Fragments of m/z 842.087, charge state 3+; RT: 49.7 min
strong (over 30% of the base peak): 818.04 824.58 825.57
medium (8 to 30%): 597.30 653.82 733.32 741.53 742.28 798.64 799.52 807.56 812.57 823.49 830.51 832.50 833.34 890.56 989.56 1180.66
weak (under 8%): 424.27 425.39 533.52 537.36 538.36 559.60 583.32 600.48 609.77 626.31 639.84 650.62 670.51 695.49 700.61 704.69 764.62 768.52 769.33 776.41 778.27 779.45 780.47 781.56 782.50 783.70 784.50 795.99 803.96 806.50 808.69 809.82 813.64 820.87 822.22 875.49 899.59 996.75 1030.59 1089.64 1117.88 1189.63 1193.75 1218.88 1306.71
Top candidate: [Carbamyl]-VTKVENGQMYITQVNDQGETVK [likely]
Identified fragments:
818.04  b14 2+
890.56  y8
1180.66  b21-H2O 2+
653.82  b11 2+
989.56  y9
597.30  b10 2+
1189.63  b21 2+
1089.64  b19 2+
1030.59  b9
600.48  b5
1306.71  b11
1193.75  b10
776.41  y7
899.59  b8
768.52  b13 2+
1218.88  y11
533.52  y5
996.75  b17 2+

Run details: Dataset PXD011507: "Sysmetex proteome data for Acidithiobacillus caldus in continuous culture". Species sampled: Acidithiobacillus caldus. Acetone-precipitated proteins dissolved in urea/thiourea, reduced with DTT, alkylated with iodoacetamide, digested with LysC then trypsin, desalted on STAGE tips; nano-LC with a 180 min gradient, Orbitrap MS/MS, positive mode, data-dependent acquisition. Conditions of this sample: strain: DSM 8584; genome: GCF_000175575.2; setting: axenic continuous culture, 38 °C; medium: Mackintosh basal salt medium with 5 mM potassium tetrathionate, pH 2.0. Proteolysis was carried out with trypsin. Setup: LTQ Orbitrap Elite, CID. Fragment m/z values are accurate only to about 0.5.